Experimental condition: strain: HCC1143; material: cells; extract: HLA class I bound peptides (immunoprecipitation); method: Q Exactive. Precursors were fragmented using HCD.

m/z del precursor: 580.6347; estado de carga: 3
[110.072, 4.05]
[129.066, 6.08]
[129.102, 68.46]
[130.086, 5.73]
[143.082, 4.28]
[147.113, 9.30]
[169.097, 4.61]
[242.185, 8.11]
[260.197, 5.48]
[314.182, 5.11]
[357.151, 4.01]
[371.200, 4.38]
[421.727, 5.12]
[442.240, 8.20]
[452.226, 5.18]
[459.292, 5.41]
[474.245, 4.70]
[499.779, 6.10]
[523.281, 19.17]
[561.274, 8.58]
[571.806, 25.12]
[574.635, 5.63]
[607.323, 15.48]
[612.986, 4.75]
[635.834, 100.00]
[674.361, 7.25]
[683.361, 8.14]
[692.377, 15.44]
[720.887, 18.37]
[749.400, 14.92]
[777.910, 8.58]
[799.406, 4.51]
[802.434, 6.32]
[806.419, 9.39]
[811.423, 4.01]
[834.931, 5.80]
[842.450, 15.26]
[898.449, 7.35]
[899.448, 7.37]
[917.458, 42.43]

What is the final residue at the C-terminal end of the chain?
R = arginine.

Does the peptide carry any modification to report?
No modification to report.

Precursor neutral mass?
1738.882 Da = 3 × (m/z − 1.00728).

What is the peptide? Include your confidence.
AGGGGGLGAGSPALSGGQGRR
Probability correct: 99%
Alternative assignments: n/a

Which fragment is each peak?
b2	129.066
internal PA	169.097
b6	357.151
b7-H2O	452.226
y10 2+	499.779
y12 2+	571.806
precursor-H2O 3+	574.635
y13 2+	607.323
y14 2+	635.834
y15 2+	692.377
y16 2+	720.887
y17 2+	749.400
y18 2+	777.910
y19 2+	806.419
y20 2+	834.931